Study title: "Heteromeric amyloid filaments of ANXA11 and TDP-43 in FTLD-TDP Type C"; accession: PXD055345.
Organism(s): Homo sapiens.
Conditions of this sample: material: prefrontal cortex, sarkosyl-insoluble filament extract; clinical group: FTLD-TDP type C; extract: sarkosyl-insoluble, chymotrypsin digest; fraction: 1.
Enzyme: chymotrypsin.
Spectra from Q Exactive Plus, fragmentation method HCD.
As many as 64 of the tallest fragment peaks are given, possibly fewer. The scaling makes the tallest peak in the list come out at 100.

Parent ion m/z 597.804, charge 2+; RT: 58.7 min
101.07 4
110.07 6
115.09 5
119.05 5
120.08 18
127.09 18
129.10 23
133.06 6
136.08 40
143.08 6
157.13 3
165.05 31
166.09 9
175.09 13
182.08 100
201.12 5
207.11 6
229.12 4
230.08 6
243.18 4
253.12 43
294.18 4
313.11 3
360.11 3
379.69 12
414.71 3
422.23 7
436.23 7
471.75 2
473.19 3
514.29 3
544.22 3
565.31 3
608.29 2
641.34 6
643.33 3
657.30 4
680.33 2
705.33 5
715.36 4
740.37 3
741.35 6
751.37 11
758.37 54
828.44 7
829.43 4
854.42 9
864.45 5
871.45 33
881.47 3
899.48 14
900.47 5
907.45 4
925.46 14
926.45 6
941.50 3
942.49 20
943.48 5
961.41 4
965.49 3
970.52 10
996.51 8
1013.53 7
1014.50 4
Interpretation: KR(cit)LDEDLAAY, probability 75%
Precursor neutral mass: 1193.593 Da
Ions assigned: 182.08 y1 | 253.12 y2 | 514.29 b4 | 758.37 b6 | 379.69 b6++ | 871.45 b7 | 942.49 b8 | 471.75 b8++ | 1013.53 b9 | 741.35 b6-NH3 | 854.42 b7-NH3 | 925.46 b8-NH3 | 996.51 b9-NH3 | 115.09 internal-AA-CO | 143.08 internal-AA | 201.12 internal-LD-CO | 229.12 internal-LD | 360.11 internal-DED | 473.19 internal-LDED | 136.08 immonium Y